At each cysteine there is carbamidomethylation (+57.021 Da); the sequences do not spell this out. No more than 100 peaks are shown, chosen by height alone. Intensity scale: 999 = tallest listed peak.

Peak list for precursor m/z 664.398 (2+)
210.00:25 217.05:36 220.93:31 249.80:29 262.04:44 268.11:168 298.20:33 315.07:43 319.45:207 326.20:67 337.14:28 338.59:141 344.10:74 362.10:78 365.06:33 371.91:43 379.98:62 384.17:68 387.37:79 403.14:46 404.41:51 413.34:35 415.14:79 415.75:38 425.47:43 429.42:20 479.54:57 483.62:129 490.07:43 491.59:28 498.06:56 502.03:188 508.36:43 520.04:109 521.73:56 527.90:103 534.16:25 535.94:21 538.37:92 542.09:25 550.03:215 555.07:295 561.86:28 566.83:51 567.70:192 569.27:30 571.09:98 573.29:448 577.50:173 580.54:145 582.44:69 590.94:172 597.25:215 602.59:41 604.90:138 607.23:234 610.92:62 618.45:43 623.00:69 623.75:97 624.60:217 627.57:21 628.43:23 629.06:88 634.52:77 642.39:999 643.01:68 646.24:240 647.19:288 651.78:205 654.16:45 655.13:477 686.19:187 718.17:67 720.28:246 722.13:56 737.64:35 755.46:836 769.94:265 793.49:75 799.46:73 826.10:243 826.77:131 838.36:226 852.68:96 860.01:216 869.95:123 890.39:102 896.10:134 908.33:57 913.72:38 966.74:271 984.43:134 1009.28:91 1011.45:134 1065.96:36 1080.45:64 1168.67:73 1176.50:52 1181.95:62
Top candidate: [Acetyl]-STLASALPLLATK [very high, 99%]
Mods: acetylation on the N-terminus; Formula: C60H106N14O19; Source protein: Uncharacterized protein (Tb11.01.0240, Q384I8); Organism: Trypanosoma brucei; Measured neutral mass: 1326.781 Da; Residues the ladder does not order: S1-L3, A4-S5, P8-K13
Peak labels: y6 = 642.39, y7 = 755.46, y10 = 984.43, b3 = 344.10, b5 = 502.03, b6 = 573.29, b7 = 686.19, b3-H2O = 326.20, precursor-H2O^2+ = 655.13

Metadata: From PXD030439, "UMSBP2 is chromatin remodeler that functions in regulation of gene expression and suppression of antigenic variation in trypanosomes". The sample was taken from Trypanosoma brucei. Cell lysate passed over TbUMSBP2 affinity column; high-salt eluates separated by SDS-PAGE, bands excised and trypsin-digested; peptides analysed by LC-MS/MS on LTQ Orbitrap. Sample details: material: cell lysate; treatment: affinity pull-down with TbUMSBP2 bait; extract: high-salt eluate, SDS-PAGE gel band, tryptic digest. The enzyme used for digestion was trypsin. The instrument was LTQ Orbitrap, and the fragmentation method was CID. Fragment masses are of low resolution, good to about 0.5 m/z.